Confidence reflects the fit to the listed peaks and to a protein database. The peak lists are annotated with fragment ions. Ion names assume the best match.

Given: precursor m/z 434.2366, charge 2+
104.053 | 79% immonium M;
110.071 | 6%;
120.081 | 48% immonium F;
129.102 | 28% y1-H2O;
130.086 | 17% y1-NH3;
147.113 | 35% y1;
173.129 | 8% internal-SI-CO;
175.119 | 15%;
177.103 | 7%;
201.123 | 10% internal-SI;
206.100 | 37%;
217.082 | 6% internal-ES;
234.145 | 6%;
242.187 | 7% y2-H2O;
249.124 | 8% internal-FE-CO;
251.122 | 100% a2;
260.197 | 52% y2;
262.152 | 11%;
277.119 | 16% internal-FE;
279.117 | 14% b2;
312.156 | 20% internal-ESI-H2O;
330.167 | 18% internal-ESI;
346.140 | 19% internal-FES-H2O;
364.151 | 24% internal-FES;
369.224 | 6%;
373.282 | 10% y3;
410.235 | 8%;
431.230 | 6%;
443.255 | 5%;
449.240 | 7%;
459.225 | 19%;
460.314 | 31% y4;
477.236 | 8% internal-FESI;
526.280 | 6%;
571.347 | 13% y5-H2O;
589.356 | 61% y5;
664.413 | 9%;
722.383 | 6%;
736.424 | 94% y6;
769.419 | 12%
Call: MFESILK
ID confidence: 0.99
Elemental formula: C40H66N8O11S
Theoretical neutral mass: 866.4572 Da
Error: +1.7 ppm
Intensity explained: 81%
Protein's organism: Homo sapiens
Observed mass: 866.459 Da

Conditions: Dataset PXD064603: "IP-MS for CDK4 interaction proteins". The biological material was derived from Homo sapiens. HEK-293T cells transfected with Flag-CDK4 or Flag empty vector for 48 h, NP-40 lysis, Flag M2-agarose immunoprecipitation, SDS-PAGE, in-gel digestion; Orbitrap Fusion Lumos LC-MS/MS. Sample conditions: strain: HEK-293T; material: cells; genotype: Flag-CDK4 overexpression; treatment: anti-Flag immunoprecipitation; time: 48 h after transfection; extract: Flag M2-agarose pull-down, SDS-PAGE. Proteins were digested with trypsin. The peptide ions were fragmented by HCD; the mass spectrometer was Orbitrap Fusion Lumos.